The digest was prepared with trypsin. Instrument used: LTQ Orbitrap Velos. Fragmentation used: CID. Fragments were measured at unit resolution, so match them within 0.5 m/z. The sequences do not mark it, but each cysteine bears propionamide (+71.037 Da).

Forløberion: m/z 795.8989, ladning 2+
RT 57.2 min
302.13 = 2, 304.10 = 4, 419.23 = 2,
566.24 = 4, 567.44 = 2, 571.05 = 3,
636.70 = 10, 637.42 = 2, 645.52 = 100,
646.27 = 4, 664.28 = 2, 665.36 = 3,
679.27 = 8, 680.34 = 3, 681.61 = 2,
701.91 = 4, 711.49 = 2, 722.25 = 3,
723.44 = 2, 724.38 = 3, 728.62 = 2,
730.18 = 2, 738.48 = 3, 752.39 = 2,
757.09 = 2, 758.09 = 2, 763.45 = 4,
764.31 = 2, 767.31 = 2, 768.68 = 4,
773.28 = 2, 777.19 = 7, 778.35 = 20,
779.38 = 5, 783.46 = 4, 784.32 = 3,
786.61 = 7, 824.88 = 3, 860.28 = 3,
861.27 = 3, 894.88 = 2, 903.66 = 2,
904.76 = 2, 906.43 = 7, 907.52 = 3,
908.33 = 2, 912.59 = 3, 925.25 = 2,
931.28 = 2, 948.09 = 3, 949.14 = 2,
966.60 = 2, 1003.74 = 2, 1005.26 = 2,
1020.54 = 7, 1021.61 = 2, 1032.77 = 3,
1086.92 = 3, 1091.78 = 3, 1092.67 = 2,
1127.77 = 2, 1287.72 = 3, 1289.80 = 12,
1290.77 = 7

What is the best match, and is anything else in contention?
MGIPTANGAVLFDER, probability 99%

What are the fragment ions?
y2 (304.10), y3 (419.23), y4 (566.24), y5 (679.27), y6 (778.35), y8 (906.43), y9 (1020.54), y12 (1289.80), y12++ (645.52), y13++ (701.91), b3 (302.13), b10 (912.59), b13 (1287.72), b8-H2O (724.38), y12-H2O++ or y12-NH3++ (636.70), y5 iso1 (680.34), y6 iso1 (779.38), y8 iso1 (907.52), y9 iso1 (1021.61), y12 iso1 (1290.77)

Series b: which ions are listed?
b3, b10 and b13.